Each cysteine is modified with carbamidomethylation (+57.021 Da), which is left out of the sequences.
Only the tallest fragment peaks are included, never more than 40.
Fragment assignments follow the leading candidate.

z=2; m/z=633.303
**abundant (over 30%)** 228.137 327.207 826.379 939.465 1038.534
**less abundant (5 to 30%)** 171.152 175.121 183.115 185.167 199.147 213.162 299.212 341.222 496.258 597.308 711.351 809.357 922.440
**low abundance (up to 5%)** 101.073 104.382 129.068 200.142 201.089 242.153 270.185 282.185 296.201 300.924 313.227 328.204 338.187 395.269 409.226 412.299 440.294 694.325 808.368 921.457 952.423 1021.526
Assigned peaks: [(952.42, "y7"), (201.09, "b2")]
Candidates:
* EALDQFDYHK: weak, 60%

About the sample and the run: The sample: material: bacterial cells; medium: meat simulation medium; time: exponential growth phase. Digestion: trypsin. Instrument used: Q Exactive HF-X. Fragmentation used: HCD.